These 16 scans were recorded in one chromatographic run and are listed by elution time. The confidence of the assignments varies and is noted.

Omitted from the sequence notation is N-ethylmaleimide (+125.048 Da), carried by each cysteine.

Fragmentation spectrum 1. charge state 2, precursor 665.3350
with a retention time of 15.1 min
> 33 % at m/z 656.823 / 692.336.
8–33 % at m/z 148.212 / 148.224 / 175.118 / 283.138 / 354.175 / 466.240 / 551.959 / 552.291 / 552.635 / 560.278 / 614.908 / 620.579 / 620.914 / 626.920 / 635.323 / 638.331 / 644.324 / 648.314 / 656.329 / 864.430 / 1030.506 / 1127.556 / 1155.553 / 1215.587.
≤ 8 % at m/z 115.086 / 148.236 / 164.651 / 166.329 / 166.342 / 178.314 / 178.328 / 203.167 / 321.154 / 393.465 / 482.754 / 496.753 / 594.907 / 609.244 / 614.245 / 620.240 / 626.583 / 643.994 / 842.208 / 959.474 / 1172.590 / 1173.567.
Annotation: y1 175.118 | b3 283.138 | y2-17 321.154 | b4 354.175 | y4 466.240 | b10^2+ 496.753 | b6 638.331 | prec-18^2+ 656.329 | prec-17^2+ 656.823 | y6 692.336 | b8 864.430 | y8-17 959.474 | y9-17 1030.506 | a11 1127.556 | b11 1155.553 | y11-17 1215.587
Putative peptide: PGQAQRPEGAYR
Posterior probability: 0.99
Not ruled out: none close
Explained intensity: 54%; Cleavages seen: 6 of 11; Order not shown by the fragments: P1-Q3, Q5-R6, P7-E8, G9-A10

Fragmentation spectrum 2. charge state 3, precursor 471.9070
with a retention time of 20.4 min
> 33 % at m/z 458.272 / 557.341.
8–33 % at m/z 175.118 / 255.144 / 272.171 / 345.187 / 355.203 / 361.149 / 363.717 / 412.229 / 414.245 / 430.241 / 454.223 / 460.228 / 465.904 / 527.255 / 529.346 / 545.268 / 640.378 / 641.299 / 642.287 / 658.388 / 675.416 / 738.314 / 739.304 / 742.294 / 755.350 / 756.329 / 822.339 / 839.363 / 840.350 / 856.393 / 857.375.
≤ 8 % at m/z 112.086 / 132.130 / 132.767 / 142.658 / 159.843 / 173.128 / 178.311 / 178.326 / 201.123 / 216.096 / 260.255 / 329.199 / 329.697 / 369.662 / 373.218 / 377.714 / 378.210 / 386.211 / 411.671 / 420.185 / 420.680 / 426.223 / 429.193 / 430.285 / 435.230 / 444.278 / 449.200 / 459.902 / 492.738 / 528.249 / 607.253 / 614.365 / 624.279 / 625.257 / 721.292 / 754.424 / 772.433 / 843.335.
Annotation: immonium R-17 112.086 | VT-28 internal 173.128 | y1 175.118 | VT internal 201.123 | TN internal 216.096 | y2-17 255.144 | y2 272.171 | b6^2+ 329.697 | b3 345.187 | y3-18 355.203 | y7-18^2+ 369.662 | y3 373.218 | b7-18^2+ 377.714 | b7-17^2+ 378.210 | y4-18 412.229 | y8-18^2+ 420.185 | y8-17^2+ 420.680 | b8-18^2+ 426.223 | y8^2+ 429.193 | y4 430.241 | b8^2+ 435.230 | b4 458.272 | prec-18^3+ 465.904 | b9^2+ 492.738 | y5-18 527.255 | y5-17 528.249 | a5 529.346 | y5 545.268 | b5 557.341 | y6-18 624.279 | y6-17 625.257 | b6-18 640.378 | y6 642.287 | b6 658.388 | y7-18 738.314 | y7-17 739.304 | b7-18 754.424 | y7 756.329 | b7 772.433 | y8-18 839.363 | y8-17 840.350 | y8 857.375
Putative peptide: RSTLVTNN(-nh3)DGTPR
Posterior probability: 0.75
Not ruled out: none close

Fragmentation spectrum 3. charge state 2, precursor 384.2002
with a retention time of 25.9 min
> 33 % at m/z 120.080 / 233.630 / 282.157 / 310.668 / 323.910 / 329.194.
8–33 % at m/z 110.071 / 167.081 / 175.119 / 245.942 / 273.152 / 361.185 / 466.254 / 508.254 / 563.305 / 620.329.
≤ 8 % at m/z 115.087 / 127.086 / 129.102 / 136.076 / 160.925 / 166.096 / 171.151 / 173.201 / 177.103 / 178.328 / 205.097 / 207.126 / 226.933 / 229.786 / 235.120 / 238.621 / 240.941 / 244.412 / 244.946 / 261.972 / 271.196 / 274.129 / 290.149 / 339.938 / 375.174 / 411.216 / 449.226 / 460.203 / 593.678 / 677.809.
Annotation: immonium H 110.071 | immonium F 120.080 | y1 175.119 | a2 177.103 | b2 205.097 | PH-28 internal 207.126 | y4^2+ 233.630 | PH internal 235.120 | y5^2+ 282.157 | y6^2+ 310.668 | y3 329.194 | y4-17 449.226 | y4 466.254 | y5 563.305 | y6 620.329
Putative peptide: FGPHGPR
Posterior probability: 0.98
Not ruled out: none close
Explained intensity: 56%; Cleavages seen: 5 of 6; Order not shown by the fragments: G5-P6

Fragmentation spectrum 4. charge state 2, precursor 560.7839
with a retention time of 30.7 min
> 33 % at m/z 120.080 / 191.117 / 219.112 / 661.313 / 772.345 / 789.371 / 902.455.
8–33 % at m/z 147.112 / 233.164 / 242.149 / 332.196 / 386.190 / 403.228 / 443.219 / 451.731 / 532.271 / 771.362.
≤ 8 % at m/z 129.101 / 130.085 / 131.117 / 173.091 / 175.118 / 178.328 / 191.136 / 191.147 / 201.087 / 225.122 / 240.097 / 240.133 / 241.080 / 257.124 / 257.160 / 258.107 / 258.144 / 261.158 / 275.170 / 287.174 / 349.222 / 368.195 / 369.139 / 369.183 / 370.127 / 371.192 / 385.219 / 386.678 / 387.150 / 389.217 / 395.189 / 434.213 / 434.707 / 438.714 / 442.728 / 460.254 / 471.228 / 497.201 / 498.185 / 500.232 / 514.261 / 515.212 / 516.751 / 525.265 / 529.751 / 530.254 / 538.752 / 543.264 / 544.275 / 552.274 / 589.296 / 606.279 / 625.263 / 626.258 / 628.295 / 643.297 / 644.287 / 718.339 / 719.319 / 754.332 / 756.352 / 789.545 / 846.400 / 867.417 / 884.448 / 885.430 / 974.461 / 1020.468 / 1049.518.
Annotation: immonium F 120.080 | y1-18 129.101 | y1-17 130.085 | y1 147.112 | a2 191.117 | b2 219.112 | FL-28 internal 233.164 | QE-18 internal 240.097 | LQ internal 242.149 | QQ internal 257.124 | y2-18 257.160 | QE internal 258.107 | y2-17 258.144 | FL internal 261.158 | y2 275.170 | b3 332.196 | QEE-18 internal 369.139 | LQE internal 371.192 | y3-18 385.219 | y6-17^2+ 386.678 | QEE internal 387.150 | FLQ internal 389.217 | y6^2+ 395.189 | y3 403.228 | y7-18^2+ 442.728 | y7-17^2+ 443.219 | y7^2+ 451.731 | b4 460.254 | LQEE internal 500.232 | y4-18 514.261 | QEEQ internal 515.212 | y8-17^2+ 516.751 | y8^2+ 525.265 | y4 532.271 | prec-17^2+ 552.274 | b5 589.296 | y5-18 643.297 | y5-17 644.287 | y5 661.313 | b6 718.339 | y6-18 771.362 | y6-17 772.345 | y6 789.371 | b7 846.400 | y7-18 884.448 | y7-17 885.430 | y7 902.455 | b8 974.461 | y8 1049.518
Putative peptide: AFLQEEQQK
Posterior probability: 0.99
Not ruled out: none close
Explained intensity: 89%; Cleavages seen: 8 of 8; Order not shown by the fragments: none

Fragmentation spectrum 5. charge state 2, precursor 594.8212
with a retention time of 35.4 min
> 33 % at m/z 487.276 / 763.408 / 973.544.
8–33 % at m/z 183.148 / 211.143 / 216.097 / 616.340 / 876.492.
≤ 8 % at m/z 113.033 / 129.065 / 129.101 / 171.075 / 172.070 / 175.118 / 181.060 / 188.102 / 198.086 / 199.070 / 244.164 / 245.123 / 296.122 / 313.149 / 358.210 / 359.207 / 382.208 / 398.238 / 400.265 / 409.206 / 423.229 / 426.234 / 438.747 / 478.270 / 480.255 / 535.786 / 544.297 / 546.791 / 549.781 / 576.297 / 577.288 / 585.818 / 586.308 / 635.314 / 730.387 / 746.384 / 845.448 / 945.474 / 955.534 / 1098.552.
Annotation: y1-18 129.101 | PL-28 internal 183.148 | a2 188.102 | b2-18 198.086 | b2-17 199.070 | PL internal 211.143 | b2 216.097 | y2 244.164 | b3-17 296.122 | b3 313.149 | PLF internal 358.210 | y6^2+ 382.208 | a4 398.238 | y3 400.265 | b4-17 409.206 | b4 426.234 | y7^2+ 438.747 | y8-18^2+ 478.270 | y8^2+ 487.276 | y9-17^2+ 535.786 | y9^2+ 544.297 | prec-18^2+ 585.818 | prec-17^2+ 586.308 | y5 616.340 | PLFESR internal 730.387 | y6-17 746.384 | y6 763.408 | y7 876.492 | b8 945.474 | y8-18 955.534 | y8 973.544
Putative peptide: TNPLFESRPK
Posterior probability: 0.99
Not ruled out: none close
Explained intensity: 90%; Cleavages seen: 7 of 9; Order not shown by the fragments: E6-S7, P9-K10

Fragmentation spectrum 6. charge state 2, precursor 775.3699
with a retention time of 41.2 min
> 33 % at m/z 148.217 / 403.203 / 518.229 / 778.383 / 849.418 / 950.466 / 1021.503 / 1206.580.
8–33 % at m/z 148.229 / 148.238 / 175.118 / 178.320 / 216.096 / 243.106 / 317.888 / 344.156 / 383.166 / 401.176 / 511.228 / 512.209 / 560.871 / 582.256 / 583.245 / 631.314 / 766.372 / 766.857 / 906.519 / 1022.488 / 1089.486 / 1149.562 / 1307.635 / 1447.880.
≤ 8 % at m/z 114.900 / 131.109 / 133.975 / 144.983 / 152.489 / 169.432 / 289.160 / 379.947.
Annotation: y1 175.118 | NT internal 216.096 | b3 243.106 | y2 289.160 | b4 344.156 | b5-18 383.166 | b5 401.176 | y4 403.203 | b6-18 511.228 | b6-17 512.209 | y5 518.229 | b7-18 582.256 | b7-17 583.245 | y6 631.314 | prec-17^2+ 766.857 | y7 778.383 | y8 849.418 | y9 950.466 | y10 1021.503 | y11 1149.562 | y12 1206.580 | y13 1307.635
Putative peptide: AGNTGQATAFIN(deam)GGNR
Posterior probability: 0.99
Not ruled out: none close
Explained intensity: 75%; Cleavages seen: 12 of 15; Order not shown by the fragments: A1-N3

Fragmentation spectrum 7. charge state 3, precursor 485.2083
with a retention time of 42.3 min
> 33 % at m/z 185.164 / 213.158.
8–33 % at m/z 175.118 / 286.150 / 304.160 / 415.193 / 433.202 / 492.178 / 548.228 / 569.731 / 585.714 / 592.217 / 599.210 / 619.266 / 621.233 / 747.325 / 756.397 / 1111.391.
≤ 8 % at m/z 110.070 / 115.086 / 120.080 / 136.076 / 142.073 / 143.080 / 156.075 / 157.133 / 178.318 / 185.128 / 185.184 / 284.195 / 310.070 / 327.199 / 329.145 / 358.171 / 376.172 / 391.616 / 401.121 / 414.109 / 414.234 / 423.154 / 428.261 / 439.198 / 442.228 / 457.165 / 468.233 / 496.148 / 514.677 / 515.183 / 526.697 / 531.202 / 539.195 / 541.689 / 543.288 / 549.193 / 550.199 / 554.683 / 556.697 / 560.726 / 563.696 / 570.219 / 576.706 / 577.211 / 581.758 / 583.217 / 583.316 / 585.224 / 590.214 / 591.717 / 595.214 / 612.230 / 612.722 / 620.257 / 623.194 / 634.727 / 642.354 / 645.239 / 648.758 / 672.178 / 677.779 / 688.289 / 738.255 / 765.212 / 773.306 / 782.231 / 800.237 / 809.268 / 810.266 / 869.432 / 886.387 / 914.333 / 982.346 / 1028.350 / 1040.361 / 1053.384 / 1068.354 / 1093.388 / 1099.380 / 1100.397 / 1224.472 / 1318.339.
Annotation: AA-28 internal 115.086 | AA internal 143.080 | LA-28 internal 157.133 | y1 175.118 | LA internal 185.128 | a2 185.164 | b2 213.158 | b3 284.195 | y2-18 286.150 | y2 304.160 | LAAA internal 327.199 | y3-18 415.193 | y3 433.202 | y8^2+ 514.677 | y8^2+ iso1 515.183 | y4-17 531.202 | y9-17^2+ 541.689 | y4 548.228 | y9^2+ 550.199 | y10-18^2+ 576.706 | y10-17^2+ 577.211 | y10^2+ 585.714 | y11-18^2+ 612.230 | y11-17^2+ 612.722 | y5 619.266 | y11^2+ 621.233 | y12^2+ 677.779 | y6 747.325 | y8 1028.350 | y9 1099.380
Putative peptide: VLAAADIQADEER with an iron(III) ion in place of three protons (+52.911 Da) (unlocalised)
Posterior probability: 0.90
Not ruled out: none close

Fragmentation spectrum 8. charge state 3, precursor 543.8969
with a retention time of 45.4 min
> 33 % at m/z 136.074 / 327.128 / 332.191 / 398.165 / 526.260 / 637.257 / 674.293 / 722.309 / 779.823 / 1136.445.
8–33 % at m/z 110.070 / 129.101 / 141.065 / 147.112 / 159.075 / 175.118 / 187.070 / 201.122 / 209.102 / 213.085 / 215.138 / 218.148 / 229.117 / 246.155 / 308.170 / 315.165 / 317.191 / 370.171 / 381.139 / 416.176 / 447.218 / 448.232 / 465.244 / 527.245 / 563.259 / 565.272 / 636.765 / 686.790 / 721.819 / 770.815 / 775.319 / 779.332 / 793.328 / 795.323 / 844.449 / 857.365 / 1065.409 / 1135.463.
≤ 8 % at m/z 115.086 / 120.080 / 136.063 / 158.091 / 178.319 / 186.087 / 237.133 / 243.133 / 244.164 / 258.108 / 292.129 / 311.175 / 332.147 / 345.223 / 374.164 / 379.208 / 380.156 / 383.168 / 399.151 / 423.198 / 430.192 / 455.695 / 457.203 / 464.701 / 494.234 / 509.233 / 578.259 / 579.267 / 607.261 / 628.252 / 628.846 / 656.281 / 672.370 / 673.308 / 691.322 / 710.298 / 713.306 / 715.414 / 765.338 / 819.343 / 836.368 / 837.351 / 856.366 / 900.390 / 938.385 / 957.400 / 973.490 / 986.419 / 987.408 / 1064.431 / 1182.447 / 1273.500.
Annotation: immonium H 110.070 | immonium Y 136.074 | y1-17 158.091 | a2 159.075 | y1 175.118 | b2 187.070 | y2 246.155 | b3 258.108 | AVH internal 308.170 | y3 317.191 | AVHA internal 379.208 | DAVH internal 423.198 | y4 448.232 | b5 494.234 | y5 563.259 | b6 565.272 | y10-18^2+ 628.252 | y10^2+ 637.257 | y6-18 656.281 | y6 674.293 | y11^2+ 686.790 | y12-18^2+ 713.306 | y12^2+ 722.309 | a7 765.338 | y13-18^2+ 770.815 | b7-18 775.319 | y13^2+ 779.823 | b7 793.328 | y7-18 819.343 | y7 837.351 | b8-18 938.385 | y8 1065.409 | y9 1136.445 | b10 1182.447 | y10 1273.500
Putative peptide: ADAVHACYQ(-nh3)DMAAR
Posterior probability: 0.75
Not ruled out: none close

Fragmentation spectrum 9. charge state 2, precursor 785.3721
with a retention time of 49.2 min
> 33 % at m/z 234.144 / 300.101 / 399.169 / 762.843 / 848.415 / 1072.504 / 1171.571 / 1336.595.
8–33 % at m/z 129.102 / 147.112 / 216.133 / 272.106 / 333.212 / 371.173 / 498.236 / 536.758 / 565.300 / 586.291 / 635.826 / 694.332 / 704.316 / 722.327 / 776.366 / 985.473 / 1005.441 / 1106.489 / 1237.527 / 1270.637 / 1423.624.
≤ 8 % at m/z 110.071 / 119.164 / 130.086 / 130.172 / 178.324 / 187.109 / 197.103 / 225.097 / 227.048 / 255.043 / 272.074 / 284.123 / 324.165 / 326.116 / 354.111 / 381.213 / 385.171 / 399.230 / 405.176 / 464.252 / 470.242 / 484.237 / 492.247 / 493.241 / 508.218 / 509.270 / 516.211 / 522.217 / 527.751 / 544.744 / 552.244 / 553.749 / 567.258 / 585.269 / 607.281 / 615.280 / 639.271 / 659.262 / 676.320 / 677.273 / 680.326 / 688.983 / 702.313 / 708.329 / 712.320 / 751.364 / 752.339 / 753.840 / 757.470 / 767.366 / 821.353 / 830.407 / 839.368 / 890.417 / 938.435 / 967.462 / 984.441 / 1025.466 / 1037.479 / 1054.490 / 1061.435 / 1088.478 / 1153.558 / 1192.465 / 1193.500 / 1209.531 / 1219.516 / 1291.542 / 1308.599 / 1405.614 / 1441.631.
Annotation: immonium H 110.071 | y1-18 129.102 | y1-17 130.086 | y1 147.112 | VS internal 187.109 | SH-28 internal 197.103 | y2-18 216.133 | SH internal 225.097 | y2 234.144 | a2 272.106 | PAD internal 284.123 | b2 300.101 | VSH internal 324.165 | y3 333.212 | a3 371.173 | PADT internal 385.171 | b3 399.169 | y4 464.252 | a4 470.242 | y9-18^2+ 484.237 | y9^2+ 493.241 | b4 498.236 | PADTM internal 516.211 | y10-18^2+ 527.751 | y10^2+ 536.758 | b10-18^2+ 544.744 | b10^2+ 553.749 | y5 565.300 | b5-18 567.258 | b5 585.269 | y11^2+ 586.291 | PADTMV internal 615.280 | y12^2+ 635.826 | y6 680.326 | a6 694.332 | b6-18 704.316 | b13^2+ 712.320 | b6 722.327 | y7 751.364 | prec-18^2+ 776.366 | y8-18 830.407 | y8 848.415 | b8 890.417 | y9-18 967.462 | y9 985.473 | b9 1005.441 | y10-18 1054.490 | y10 1072.504 | b10-18 1088.478 | b10 1106.489 | y11-18 1153.558 | y11 1171.571 | a11 1209.531 | b11-18 1219.516 | b11 1237.527 | y12 1270.637 | a12 1308.599 | b12 1336.595 | b13-18 1405.614 | b13 1423.624
Putative peptide: CAVVSHPADTMVSK
Posterior probability: 0.99
Not ruled out: none close
Explained intensity: 86%; Cleavages seen: 12 of 13; Order not shown by the fragments: C1-A2

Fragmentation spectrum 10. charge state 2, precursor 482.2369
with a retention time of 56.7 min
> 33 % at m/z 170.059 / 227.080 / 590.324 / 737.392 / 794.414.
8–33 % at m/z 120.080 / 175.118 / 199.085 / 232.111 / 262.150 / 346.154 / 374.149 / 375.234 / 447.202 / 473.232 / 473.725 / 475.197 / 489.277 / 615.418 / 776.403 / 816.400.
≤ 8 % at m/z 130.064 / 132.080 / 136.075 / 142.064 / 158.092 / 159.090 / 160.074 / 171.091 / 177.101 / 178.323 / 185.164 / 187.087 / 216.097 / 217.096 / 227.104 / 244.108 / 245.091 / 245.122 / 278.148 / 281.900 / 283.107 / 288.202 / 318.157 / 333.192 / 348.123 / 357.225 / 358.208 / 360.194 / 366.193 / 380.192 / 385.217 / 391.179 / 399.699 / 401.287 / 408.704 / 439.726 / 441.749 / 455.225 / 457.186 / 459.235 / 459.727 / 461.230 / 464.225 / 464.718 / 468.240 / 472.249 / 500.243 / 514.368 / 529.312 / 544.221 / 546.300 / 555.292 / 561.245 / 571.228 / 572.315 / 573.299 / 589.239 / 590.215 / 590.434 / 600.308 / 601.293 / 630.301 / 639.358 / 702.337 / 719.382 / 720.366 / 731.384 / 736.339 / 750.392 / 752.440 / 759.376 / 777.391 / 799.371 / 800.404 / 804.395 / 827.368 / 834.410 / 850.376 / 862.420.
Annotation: none
Putative peptide: no reliable match

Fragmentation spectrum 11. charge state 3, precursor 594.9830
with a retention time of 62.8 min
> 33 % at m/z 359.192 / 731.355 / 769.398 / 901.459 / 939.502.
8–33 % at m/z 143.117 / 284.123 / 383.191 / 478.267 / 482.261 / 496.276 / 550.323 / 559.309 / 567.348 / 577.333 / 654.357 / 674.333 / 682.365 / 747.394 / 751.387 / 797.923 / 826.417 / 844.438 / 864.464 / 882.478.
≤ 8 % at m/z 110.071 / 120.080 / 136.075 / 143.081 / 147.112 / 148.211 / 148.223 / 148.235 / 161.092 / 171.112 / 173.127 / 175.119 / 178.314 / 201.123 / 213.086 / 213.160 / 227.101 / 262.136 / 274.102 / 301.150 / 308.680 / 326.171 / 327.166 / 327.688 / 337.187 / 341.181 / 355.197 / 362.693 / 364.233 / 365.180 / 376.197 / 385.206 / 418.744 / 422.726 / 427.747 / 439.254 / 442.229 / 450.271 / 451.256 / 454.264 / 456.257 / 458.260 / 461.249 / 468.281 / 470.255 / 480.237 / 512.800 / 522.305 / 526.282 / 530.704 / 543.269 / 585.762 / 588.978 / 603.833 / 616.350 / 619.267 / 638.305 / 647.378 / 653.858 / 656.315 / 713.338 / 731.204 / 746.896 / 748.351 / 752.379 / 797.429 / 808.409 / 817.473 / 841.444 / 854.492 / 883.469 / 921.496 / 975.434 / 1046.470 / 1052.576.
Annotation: immonium H 110.071 | immonium F 120.080 | IG-28 internal 143.117 | y1 147.112 | IG internal 171.112 | SI-28 internal 173.127 | SI internal 201.123 | PD internal 213.086 | y2 262.136 | GDT internal 274.102 | y3-18 341.181 | y3 359.192 | b3 364.233 | b7-18^2+ 376.197 | b7^2+ 385.206 | y8^2+ 422.726 | y9-18^2+ 442.229 | y4 458.260 | b4-17 461.249 | b9^2+ 470.255 | y5 559.309 | prec-18^3+ 588.978 | y6-18 656.315 | y6 674.333 | b6 682.365 | y7-18 713.338 | y7 731.355 | b7-18 751.387 | b7 769.398 | y8 844.438 | a8 854.492 | b8-18 864.464 | b8 882.478 | y9 901.459 | b9-18 921.496 | b9 939.502 | b10 1052.576
Putative peptide: LLHNGFSIGIGDTVPDK
Posterior probability: 0.99
Not ruled out: none close
Explained intensity: 61%; Cleavages seen: 12 of 16; Order not shown by the fragments: L1-H3, N4-F6

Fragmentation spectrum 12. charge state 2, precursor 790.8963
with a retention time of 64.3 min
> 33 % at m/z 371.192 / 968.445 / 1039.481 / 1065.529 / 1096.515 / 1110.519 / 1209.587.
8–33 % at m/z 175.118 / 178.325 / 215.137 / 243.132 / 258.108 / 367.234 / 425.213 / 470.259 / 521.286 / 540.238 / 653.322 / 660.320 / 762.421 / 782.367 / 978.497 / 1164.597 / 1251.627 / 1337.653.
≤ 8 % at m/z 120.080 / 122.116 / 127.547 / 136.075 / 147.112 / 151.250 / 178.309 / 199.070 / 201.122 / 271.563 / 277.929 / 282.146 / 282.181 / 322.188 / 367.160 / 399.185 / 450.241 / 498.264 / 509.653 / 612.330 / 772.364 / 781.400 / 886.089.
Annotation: immonium Y 136.075 | y1 175.118 | a2 215.137 | b2 243.132 | EQ internal 258.108 | b3 371.192 | y3 425.213 | b4 470.259 | y4 540.238 | b6 612.330 | y5 653.322 | y11-18^2+ 660.320 | y6 782.367 | y7 968.445 | y8 1039.481 | y9 1110.519 | y10 1209.587 | y11 1337.653
Putative peptide: IEQVAAWEIDSYR via the M+1 peak
Posterior probability: 0.90
Not ruled out: none close
Explained intensity: 60%; Cleavages seen: 10 of 12; Order not shown by the fragments: I1-E2, S11-Y12

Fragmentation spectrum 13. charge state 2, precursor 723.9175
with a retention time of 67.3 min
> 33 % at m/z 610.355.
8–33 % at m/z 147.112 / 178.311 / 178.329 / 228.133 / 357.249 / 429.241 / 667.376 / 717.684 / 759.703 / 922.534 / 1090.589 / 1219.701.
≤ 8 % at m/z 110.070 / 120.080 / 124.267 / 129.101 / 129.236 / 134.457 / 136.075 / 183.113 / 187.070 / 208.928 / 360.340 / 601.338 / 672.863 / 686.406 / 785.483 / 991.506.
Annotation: immonium H 110.070 | y1-18 129.101 | y1 147.112 | b2 228.133 | y3 357.249 | y11^2+ 610.355 | y12^2+ 667.376 | y6 686.406 | y7 785.483 | y8 922.534 | b10 1090.589 | y11 1219.701
Putative peptide: LNPSLHVTEVPIK
Posterior probability: 0.99
Not ruled out: none close
Explained intensity: 66%; Cleavages seen: 7 of 12; Order not shown by the fragments: P3-L5, T8-V10, P11-I12

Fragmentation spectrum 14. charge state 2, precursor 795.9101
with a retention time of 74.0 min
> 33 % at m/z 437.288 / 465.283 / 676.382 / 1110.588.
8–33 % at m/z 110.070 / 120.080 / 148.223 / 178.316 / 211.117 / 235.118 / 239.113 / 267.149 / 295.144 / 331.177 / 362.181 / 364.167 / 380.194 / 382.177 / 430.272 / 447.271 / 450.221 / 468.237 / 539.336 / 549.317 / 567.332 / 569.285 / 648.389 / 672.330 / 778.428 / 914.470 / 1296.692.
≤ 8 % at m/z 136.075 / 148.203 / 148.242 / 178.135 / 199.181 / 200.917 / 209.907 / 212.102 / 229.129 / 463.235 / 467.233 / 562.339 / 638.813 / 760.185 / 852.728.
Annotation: immonium F 120.080 | a2 267.149 | b2 295.144 | b3-18 364.167 | b3 382.177 | b4-18 463.235 | y7 672.330 | y9 914.470 | y11 1110.588 | y13 1296.692
Putative peptide: FFSVPVELGPNGAEK
Posterior probability: 0.90
Not ruled out: none close
Explained intensity: 22%; Cleavages seen: 5 of 14; Order not shown by the fragments: P5-V6, E7-L8, G9-K15

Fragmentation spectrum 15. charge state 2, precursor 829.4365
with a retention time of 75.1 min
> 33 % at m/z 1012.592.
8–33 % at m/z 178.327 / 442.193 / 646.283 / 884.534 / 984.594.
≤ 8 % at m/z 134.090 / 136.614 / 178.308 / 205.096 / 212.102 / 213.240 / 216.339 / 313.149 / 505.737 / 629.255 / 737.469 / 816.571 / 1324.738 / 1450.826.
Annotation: y1 205.096 | PN internal 212.102 | PNT internal 313.149 | PNTE internal 442.193 | y5-17 629.255 | y5 646.283 | b7 737.469 | b8 884.534 | a9 984.594 | b9 1012.592 | b12 1324.738
Putative peptide: LGLRPTVFQPNTEW
Posterior probability: 0.90
Not ruled out: none close
Explained intensity: 76%; Cleavages seen: 5 of 13; Order not shown by the fragments: L1-V7, P10-T12

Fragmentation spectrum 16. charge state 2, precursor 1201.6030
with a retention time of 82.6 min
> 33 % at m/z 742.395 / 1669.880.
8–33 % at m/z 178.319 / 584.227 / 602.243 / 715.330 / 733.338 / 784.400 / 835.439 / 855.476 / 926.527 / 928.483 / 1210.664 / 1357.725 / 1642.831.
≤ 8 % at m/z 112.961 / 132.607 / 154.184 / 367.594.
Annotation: b7-18 602.243 | b8-18 715.330 | b8 733.338 | y8 742.395 | y18^2+ 835.439 | y9 855.476 | y10 926.527 | y14 1210.664 | y15 1357.725 | b18-18 1642.831 | y18 1669.880
Putative peptide: STDTGSALPTNFGGGLALPPMGAAAK
Posterior probability: 0.60
Not ruled out: none close

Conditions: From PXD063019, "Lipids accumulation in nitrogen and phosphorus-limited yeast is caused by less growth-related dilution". The study's record names Yarrowia lipolytica and Rhodotorula toruloides. Sample conditions: strain: IFO0880; material: cells; method: label-free data-dependent acquisition, Orbitrap Fusion Lumos. Proteins were cut into peptides with trypsin. Precursors were fragmented using HCD.